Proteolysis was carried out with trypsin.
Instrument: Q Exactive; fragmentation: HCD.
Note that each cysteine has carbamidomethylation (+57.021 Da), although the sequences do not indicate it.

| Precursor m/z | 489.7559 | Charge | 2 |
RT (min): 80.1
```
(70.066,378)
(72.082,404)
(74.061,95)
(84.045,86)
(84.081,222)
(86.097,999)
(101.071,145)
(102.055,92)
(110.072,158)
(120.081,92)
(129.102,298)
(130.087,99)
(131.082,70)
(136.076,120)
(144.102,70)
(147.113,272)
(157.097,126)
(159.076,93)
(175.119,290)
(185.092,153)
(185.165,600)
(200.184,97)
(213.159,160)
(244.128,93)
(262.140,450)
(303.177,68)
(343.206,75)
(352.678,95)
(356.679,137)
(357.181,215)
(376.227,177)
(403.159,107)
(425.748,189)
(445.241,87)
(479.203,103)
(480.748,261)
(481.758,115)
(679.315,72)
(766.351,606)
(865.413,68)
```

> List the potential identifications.
LVSSLCSGR
Certainty: high

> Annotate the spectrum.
{"immonium L/I": 86.097, "y7": 766.351, "a2": 185.165, "immonium V": 72.082, "y1": 175.119, "p-H2O++": 480.748, "b2": 213.159, "y4": 479.203, "y6": 679.315, "y8": 865.413}

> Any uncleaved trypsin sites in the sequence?
None present.

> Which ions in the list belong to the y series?
y1, y4, y6, y7 and y8.